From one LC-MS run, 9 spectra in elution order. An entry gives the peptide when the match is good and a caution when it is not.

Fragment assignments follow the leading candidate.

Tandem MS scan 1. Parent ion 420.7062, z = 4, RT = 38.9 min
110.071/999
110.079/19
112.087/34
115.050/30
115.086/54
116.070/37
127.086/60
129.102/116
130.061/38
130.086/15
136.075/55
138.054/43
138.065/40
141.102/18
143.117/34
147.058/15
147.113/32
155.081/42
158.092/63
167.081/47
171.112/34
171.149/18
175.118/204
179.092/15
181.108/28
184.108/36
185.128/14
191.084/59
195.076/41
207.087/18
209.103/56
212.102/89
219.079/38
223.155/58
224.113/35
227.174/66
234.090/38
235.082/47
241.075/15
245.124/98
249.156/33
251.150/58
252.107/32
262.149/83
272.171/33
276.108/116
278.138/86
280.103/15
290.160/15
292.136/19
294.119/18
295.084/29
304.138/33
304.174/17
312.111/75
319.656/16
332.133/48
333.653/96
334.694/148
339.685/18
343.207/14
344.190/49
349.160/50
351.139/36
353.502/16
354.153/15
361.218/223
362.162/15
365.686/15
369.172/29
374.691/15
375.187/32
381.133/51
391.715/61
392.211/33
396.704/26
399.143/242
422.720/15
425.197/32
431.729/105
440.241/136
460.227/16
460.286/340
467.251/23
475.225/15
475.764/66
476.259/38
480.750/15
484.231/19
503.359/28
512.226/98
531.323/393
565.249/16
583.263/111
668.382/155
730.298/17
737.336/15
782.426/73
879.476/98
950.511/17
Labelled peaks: 175.118 y1, 262.149 y2, 361.218 y3, 460.286 y4, 531.323 y5, 668.382 y6, 334.694 y6^2, 782.426 y7, 391.715 y7^2, 879.476 y8, 440.241 y8^2, 950.511 y9, 475.764 y9^2, 399.143 b3, 512.226 b4, 583.263 b5, 292.136 b5^2, 730.298 b6, 158.092 y1-17, 245.124 y2-17, 343.207 y3-18, 344.190 y3-17, 431.729 y8-17^2, 467.251 y9-17^2, 381.133 b3-18, 565.249 b5-18, 737.336 b7-64, 234.090 a2, 484.231 a4, 143.117 AV-28 internal, 171.112 AV internal, 181.108 HA-28 internal, 184.108 PN-28 internal, 185.128 LA internal, 191.084 AM[+15.9949]-28 internal, 209.103 HA internal, 212.102 PN internal, 219.079 AM[+15.9949] internal, 223.155 HL-28 internal, 224.113 NH-28 internal, 251.150 HL internal, 252.107 NH internal, 312.111 C[+71.0371]H internal, 349.160 PNH internal, 425.197 C[+71.0371]HL internal, 110.071 immonium H, 112.087 immonium R-17
Sequence: SC[+71.0371]HLAM[+15.9949]APNHAVVSR
Est. probability: 70%

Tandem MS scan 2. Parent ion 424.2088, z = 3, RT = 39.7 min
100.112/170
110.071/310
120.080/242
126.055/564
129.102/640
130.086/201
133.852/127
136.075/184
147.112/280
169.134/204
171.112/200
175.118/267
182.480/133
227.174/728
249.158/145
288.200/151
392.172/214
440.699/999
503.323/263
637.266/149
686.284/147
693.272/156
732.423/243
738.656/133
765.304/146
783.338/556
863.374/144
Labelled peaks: 175.118 y1, 686.284 y5, 783.338 y6, 392.172 y6^2, 440.699 y7^2, 863.374 y7-17, 169.134 a2, 110.071 immonium H
Sequence: VPPPPPC[+71.0371]CHPR
Est. probability: 35%

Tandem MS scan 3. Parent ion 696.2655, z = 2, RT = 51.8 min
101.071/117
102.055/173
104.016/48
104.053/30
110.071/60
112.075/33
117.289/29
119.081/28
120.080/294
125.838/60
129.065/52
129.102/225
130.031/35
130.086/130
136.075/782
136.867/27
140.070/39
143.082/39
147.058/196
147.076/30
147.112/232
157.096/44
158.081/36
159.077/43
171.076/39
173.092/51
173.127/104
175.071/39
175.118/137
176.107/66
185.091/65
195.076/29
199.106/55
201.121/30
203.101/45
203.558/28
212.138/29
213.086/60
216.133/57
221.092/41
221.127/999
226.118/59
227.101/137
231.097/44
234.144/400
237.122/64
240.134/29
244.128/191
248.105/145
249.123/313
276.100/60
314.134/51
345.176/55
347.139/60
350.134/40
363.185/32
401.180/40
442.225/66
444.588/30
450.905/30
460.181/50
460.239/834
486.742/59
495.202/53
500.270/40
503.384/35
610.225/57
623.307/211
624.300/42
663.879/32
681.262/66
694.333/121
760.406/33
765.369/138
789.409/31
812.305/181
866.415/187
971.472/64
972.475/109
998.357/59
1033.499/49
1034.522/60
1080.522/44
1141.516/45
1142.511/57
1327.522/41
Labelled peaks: 147.112 y1, 495.202 y4, 610.225 y5, 681.262 y6, 812.305 y7, 998.357 y9, 231.097 b2, 129.102 y1-18, 130.086 y1-17, 201.121 y2-17, 213.086 b2-18, 102.055 a1, 203.101 a2, 350.134 YGE internal, 104.053 immonium M, 136.075 immonium Y
Sequence: ETYGEMADC[+71.0371]CAK
Est. probability: 70%

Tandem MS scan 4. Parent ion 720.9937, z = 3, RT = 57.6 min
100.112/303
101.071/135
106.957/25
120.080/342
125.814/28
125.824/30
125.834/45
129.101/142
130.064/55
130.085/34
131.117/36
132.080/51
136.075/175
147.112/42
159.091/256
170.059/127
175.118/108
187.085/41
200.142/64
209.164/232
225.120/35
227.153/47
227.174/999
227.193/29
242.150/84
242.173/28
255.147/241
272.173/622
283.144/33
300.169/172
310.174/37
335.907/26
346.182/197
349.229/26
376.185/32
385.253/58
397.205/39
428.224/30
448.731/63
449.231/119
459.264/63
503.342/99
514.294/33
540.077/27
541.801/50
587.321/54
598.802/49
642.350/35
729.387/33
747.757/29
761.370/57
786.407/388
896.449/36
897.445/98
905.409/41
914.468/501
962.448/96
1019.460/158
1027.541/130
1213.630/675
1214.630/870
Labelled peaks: 175.118 y1, 346.182 y4, 459.264 y5, 587.321 y6, 761.370 y7, 905.409 y9, 962.448 y10, 1019.460 y11, 242.150 b2, 225.120 b2-17, 101.071 immonium Q, 120.080 immonium F, 136.075 immonium Y
Sequence: LQSSSASYGGGFGGGSC[+71.0371]QLGGGR
Est. probability: 40%

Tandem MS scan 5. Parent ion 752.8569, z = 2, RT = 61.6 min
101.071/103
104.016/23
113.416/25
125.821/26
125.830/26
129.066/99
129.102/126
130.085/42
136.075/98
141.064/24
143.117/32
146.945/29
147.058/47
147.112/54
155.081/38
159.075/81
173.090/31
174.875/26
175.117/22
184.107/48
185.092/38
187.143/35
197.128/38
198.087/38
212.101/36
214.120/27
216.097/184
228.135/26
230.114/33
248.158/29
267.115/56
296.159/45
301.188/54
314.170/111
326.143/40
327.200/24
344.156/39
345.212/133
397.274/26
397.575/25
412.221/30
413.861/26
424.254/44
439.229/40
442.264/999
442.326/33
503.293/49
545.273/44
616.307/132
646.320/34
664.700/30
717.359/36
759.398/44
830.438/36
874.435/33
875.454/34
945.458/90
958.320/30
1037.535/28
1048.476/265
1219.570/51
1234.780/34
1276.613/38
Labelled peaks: 147.112 y1, 248.158 y2, 345.212 y3, 442.264 y4, 616.307 y5, 717.359 y6, 830.438 y7, 945.458 y8, 1048.476 y9, 129.066 b2, 230.114 b3, 344.156 b5, 129.102 y1-18, 130.085 y1-17, 327.200 y3-18, 424.254 y4-18, 212.101 b3-18, 326.143 b5-18, 439.229 b6-18, 101.071 a2, 141.064 TG-18 internal, 155.081 AT-18 internal, 159.075 TG internal, 173.090 AT internal, 198.087 TGG-18 internal, 216.097 TGG internal, 228.135 GGL internal, 296.159 PPT internal
Sequence: GATGGLCDLTC[+71.0371]PPTK
Est. probability: 70%

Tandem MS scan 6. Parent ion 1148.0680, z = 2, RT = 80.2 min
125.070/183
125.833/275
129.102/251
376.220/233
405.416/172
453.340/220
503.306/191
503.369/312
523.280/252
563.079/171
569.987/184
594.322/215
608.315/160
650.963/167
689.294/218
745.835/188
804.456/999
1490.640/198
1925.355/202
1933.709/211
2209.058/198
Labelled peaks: 376.220 y3, 523.280 y4, 594.322 y5, 804.456 y7, 689.294 b13^2, 745.835 b14^2, 129.102 y1-18
Sequence: KGETFSCMVGHEALPLAFTQK picked at isotope +1
Est. probability: 90%
Cleavages seen: 5 of 20
Residues the ladder does not order: K1-A13, P15-L16, T19-K21

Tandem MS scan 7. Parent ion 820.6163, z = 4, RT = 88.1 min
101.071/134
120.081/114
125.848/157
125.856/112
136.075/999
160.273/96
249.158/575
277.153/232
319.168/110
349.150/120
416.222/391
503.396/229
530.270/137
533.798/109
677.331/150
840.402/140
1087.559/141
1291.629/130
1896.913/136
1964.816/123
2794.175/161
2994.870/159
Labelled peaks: 319.168 y3, 416.222 y4, 530.270 y5, 677.331 y6, 840.402 y7, 277.153 b2, 249.158 a2, 120.081 immonium F, 136.075 immonium Y
Sequence: IYVDAVINHMCGN[+0.9840]AVSAGTSSTCGSYFNPGSR
Est. probability: 25%
Other candidates: IYVDAVIN[+0.9840]HMCGNAVSAGTSSTCGSYFNPGSR, 25%; IYVDAVINHMCGNAVSAGTSSTCGSYFNPGSR picked at isotope +1, 10%

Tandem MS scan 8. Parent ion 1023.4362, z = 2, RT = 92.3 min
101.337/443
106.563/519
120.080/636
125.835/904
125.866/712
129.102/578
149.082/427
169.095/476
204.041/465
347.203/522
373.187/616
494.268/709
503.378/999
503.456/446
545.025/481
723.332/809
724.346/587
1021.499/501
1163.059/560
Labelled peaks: 347.203 y3, 494.268 y4, 723.332 y6, 1021.499 y9, 373.187 b4, 120.080 immonium F
Sequence: VCGLCGN[+0.9840]FDDNAINDFATR
Est. probability: 70%

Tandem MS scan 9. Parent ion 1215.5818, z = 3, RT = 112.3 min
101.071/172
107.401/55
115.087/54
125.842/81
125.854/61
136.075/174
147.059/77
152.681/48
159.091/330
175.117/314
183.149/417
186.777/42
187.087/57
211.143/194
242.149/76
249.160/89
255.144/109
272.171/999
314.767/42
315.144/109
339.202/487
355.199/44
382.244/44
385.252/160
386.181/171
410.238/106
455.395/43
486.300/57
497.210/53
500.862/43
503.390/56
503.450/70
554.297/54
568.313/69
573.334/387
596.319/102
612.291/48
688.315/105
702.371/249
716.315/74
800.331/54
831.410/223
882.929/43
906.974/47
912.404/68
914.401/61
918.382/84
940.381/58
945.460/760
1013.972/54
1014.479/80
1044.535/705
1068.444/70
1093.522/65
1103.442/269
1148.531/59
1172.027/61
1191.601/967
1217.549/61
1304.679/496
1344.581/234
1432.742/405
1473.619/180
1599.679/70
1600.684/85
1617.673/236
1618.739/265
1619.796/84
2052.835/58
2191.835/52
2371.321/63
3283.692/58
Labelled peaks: 175.117 y1, 272.171 y2, 385.252 y3, 486.300 y4, 573.334 y5, 702.371 y6, 831.410 y7, 945.460 y8, 1044.535 y9, 1191.601 y10, 1304.679 y11, 1432.742 y12, 716.315 b6, 918.382 b8, 1103.442 b10, 1344.581 b12, 1473.619 b13, 1617.673 b15, 914.401 b17^2, 1013.972 b19^2, 255.144 y2-17, 1599.679 b15-18, 1600.684 b15-17, 800.331 b15-18^2, 249.160 a2, 688.315 a6, 183.149 PI-28 internal, 211.143 PI internal, 242.149 QL internal, 315.144 WQ internal, 339.202 PIQ internal, 386.181 QAW internal, 410.238 PIQA internal, 596.319 PIQAW internal, 101.071 immonium Q, 136.075 immonium Y, 159.091 immonium W, 1014.479 b19^2 13C
Sequence: YLC[+71.0371]GAHSDGQLQEGSPIQAWQLFVNEESTIPR
Est. probability: 65%

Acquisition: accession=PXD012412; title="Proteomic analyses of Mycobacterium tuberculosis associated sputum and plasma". Organisms in this study: Mycobacterium tuberculosis and Homo sapiens. Recorded for this sample: extract: FASP tryptic digest. Enzyme used for proteolysis: trypsin. MS instrument: Q Exactive | fragmentation: HCD.